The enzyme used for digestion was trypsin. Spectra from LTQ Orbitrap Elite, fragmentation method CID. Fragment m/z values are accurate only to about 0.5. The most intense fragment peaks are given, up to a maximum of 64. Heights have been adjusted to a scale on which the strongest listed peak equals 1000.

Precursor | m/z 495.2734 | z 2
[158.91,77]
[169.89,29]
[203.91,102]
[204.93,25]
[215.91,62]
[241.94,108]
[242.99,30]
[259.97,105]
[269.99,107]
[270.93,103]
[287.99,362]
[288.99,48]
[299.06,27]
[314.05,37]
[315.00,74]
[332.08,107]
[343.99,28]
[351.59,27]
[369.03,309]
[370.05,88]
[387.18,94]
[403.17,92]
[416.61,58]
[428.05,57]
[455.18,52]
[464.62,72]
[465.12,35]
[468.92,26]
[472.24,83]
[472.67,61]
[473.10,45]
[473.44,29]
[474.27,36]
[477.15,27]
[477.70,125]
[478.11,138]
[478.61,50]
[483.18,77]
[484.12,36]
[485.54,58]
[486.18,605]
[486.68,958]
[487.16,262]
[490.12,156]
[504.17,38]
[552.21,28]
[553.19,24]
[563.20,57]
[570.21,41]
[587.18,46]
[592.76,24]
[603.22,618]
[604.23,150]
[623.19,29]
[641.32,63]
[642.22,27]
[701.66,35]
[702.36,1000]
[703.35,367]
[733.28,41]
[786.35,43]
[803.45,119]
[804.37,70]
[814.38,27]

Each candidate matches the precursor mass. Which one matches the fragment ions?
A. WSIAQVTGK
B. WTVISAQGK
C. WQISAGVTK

B; WTVISAQGK. The b and y ion matches total 5 for A, 12 for B and 3 for C.

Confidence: near certain
Peak annotations: 203.91: y2, 259.97: a2, 269.99: b2-H2O, 287.99: b2, 314.05: y3-H2O, 332.08: y3, 369.03: b3-H2O, 370.05: b3-H2O isotope, 387.18: b3, 403.17: y4, 472.24: a4 or y5-H2O, 486.18: parent-H2O 2+, 490.12: y5, 587.18: b5, 603.22: y6, 604.23: y6 isotope, 702.36: y7, 703.35: y7 isotope, 803.45: y8, 804.37: y8 isotope